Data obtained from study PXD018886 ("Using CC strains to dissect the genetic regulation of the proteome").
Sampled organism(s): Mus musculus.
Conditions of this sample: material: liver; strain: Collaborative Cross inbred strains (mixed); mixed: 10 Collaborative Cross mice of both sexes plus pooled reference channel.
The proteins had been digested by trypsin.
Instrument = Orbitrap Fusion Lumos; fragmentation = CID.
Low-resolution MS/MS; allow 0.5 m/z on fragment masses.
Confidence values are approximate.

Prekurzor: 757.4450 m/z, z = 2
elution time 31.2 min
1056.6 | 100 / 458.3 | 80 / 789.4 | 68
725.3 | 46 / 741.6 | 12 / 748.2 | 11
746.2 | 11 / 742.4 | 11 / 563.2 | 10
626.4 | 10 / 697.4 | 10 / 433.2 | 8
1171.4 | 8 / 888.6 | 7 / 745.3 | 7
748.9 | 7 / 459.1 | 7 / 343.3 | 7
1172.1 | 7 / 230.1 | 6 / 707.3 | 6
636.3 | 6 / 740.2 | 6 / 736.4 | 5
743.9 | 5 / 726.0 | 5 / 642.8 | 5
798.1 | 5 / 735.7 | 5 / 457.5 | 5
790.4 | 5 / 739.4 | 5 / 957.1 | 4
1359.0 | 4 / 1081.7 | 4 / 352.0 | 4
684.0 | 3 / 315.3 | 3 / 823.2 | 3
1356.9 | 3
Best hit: [+229.1629]-LDPAVPC[+57.0215]VGK[+229.1629] (99%)
PTMs: a TMT 6/10/11-plex tag on the N-terminus, carbamidomethylation on C7 and a TMT 6/10/11-plex tag on K10; Elemental formula: C62[13C]8H118N14[15N]2O18S; Precursor mass error: +1.0 ppm; Taxon: Mus musculus; Precursor neutral mass: 1512.875 Da
Peak annotations: 433.2 [y2 +GK[+229.1629]]; 789.4 [y5 +PC[+57.0215]V]; 888.6 [y6 +V]; 1056.6 [y8 +PA]; 1171.4 [y9 +D]; 343.3 [b1 +[+229.1629]-L]; 458.3 [b2 +D]; 626.4 [b4 +PA]; 725.3 [b5 +V]; 1081.7 [b8 +PC[+57.0215]V]; 315.3 [a1]; 697.4 [a5]; 748.2 [precursor-H2O++]; 459.1 [b2 isotope]; 790.4 [y5 isotope]